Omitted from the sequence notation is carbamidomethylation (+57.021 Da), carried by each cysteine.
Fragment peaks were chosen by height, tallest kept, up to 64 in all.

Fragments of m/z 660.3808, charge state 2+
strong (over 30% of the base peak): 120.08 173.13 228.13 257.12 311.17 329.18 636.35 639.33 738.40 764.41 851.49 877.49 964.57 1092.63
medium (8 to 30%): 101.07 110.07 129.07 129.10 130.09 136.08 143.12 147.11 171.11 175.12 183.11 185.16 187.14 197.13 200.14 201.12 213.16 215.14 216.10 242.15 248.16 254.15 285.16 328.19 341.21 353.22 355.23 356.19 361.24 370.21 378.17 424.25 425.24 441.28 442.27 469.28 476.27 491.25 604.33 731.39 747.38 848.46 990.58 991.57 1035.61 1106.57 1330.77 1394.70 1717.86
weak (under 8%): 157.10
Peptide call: GAVGALLVYDITK (prob. 99%)
Modifications: none
Calculated monoisotopic mass: 1318.7497 Da
Error: -2.0 ppm
Bonds covered: 11 of 12
Observed mass: 1318.747 Da
Stretches of unproven order: G1-A2
Assignments:
147.11: y1
248.16: y2
361.24: y3
476.27: y4
639.33: y5
738.40: y6
851.49: y7
964.57: y8
1035.61: y9
1092.63: y10
129.07: b2
228.13: b3
285.16: b4
356.19: b5
469.28: b6
129.10: y1-H2O
130.09: y1-NH3
101.07: a2
200.14: a3
441.28: a6
242.15: int(GAL)
355.23: int(GALL)
378.17: int(VYD)
491.25: int(LVYD)
136.08: imm Y

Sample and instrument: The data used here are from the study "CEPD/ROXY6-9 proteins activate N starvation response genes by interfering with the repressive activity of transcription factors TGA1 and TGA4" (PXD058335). The biological material was derived from Arabidopsis thaliana. Experimental condition: strain: Col-0; material: root; treatment: biotin 150 µM, 1 h; extract: streptavidin pull-down of biotinylated proteins. Digested with trypsin. Recorded on Q Exactive HF. The peak lists were processed by MaxQuant, which moves fragments of known charge to their 1+ m/z.